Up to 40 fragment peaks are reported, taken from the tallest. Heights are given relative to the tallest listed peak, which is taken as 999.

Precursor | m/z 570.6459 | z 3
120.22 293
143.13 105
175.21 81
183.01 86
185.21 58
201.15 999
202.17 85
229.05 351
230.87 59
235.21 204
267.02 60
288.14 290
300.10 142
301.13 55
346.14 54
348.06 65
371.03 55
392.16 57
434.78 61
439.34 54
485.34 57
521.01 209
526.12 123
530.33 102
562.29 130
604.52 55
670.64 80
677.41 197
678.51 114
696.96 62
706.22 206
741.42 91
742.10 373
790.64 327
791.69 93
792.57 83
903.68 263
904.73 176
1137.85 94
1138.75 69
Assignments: 175.21 = y1, 288.14 = y2, 530.33 = y4, 677.41 = y5, 790.64 = y6, 903.68 = y7, 521.01 = y8^2+, 1137.85 = y9, 670.64 = y11^2+, 706.22 = y12^2+, 741.42 = y13^2+, 229.05 = b2, 300.10 = b3, 371.03 = b4, 696.96 = y12-H2O^2+, 201.15 = a2, 120.22 = immonium F, 678.51 = y5 isotope, 791.69 = y6 isotope, 904.73 = y7 isotope, 1138.75 = y9 isotope
Sequences that fit: {"DLAASDPHLLFLEIR": 0.99}
Modified residues: none
Molecular formula: C78H124N20O23
Theoretical neutral mass: 1708.9148 Da
Precursor mass error: +0.6 ppm
Cleavages seen: 11 of 14
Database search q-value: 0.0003
Neutral mass: 1708.916 Da
Stretches of unproven order: D1-L2, S5-D6, L12-E13

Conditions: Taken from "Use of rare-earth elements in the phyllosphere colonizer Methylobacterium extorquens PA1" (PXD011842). The sample was obtained from Methylorubrum extorquens PA1. Sample conditions: strain: PA1; material: bacterial cells. Enzyme used for proteolysis: trypsin. The instrument was Orbitrap Fusion, and the fragmentation method was HCD. Fragment masses are of low resolution, good to about 0.5 m/z.